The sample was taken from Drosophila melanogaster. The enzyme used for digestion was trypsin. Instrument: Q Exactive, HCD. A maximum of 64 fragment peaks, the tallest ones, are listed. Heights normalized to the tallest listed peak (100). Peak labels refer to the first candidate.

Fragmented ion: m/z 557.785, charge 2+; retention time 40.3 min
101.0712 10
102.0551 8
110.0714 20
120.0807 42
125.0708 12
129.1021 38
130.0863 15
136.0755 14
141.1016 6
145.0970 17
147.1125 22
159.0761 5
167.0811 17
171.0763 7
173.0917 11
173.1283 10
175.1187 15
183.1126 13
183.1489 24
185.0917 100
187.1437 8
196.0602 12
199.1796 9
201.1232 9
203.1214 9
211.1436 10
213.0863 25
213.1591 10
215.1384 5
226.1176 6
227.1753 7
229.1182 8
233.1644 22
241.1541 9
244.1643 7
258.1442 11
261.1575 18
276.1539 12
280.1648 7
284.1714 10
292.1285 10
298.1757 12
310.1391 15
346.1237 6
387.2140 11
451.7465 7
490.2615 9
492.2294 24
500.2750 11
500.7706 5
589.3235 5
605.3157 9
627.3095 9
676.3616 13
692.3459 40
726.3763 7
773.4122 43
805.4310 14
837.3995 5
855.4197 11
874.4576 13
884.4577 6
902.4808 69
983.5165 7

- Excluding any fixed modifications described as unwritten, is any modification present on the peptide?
  Modifications to report: none.

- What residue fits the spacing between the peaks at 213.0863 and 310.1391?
  Taking the difference yields 97.0528, in agreement with proline (P), residue mass 97.0528.

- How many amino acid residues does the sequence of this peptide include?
  Residue count: 10.

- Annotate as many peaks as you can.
  y1 +K 147.1125; y2 +E 276.1539; y4 +SE 492.2294; y5 +I 605.3157; y6 +S 692.3459; y7 +I 805.4310; y8 +P 902.4808; y8^2 451.7465; y9^2 +P 500.2750; b2 +DP 213.0863; b3 +P 310.1391; y1-H2O 129.1021; y1-NH3 130.0863; y2-H2O 258.1442; b3-H2O 292.1285; a2 185.0917; internal PIS-H2O 280.1648; internal PIS 298.1757; internal SEE 346.1237; imm. E 102.0551

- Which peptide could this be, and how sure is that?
  1) DPPISISEEK, high

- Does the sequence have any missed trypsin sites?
  Missed cleavages: none.

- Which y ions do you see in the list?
  y1, y2, y4, y5, y6, y7, y8 and y9.